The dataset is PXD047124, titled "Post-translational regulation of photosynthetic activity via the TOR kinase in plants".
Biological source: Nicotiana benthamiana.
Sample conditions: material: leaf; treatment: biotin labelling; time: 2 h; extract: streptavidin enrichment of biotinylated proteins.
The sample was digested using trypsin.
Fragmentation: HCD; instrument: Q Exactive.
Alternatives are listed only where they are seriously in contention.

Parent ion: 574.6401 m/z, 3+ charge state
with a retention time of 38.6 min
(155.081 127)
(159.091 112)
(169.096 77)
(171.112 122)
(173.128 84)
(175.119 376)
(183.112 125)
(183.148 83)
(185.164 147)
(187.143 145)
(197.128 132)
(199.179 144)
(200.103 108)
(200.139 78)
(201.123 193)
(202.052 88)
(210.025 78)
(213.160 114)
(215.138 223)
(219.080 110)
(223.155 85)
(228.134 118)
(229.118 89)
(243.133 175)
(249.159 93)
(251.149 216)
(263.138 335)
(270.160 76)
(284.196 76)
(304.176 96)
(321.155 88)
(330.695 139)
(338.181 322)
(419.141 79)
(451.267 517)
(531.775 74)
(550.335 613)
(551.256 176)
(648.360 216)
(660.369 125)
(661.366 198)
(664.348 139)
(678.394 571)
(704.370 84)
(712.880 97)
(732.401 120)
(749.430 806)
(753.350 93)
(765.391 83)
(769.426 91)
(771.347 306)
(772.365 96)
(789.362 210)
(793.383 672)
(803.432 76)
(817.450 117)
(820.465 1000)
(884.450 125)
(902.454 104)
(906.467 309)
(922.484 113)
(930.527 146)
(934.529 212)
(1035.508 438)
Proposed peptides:
  LGLSSDESIAAQVLYR 0.99
Molecular formula: C75H124N20O26; Theoretical neutral mass: 1720.8996 Da; Intensity explained: 52%; Backbone bonds with an ion: 10 of 15; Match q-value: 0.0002; From protein: Translocase of chloroplast 159, chloroplastic-like (LOC107803552, A0A1S4B1W5); Location: 818-833; Neutral mass: 1720.898 Da
Assigned peaks: b2 171.11 | int(LS-28) 173.13 | y1 175.12 | int(LS-18) 183.11 | int(VL-28) 185.16 | int(AQ) 200.10 | int(QV-28) 200.14 | int(LS) 201.12 | int(VL) 213.16 | int(QV) 228.13 | b3 284.20 | y2-17 321.16 | y2 338.18 | int(SSDE) 419.14 | y3 451.27 | y4 550.34 | y5-17 661.37 | y5 678.39 | y6-17 732.40 | y6 749.43 | b8-18 771.35 | b8 789.36 | y7-17 803.43 | y7 820.47 | b9 902.45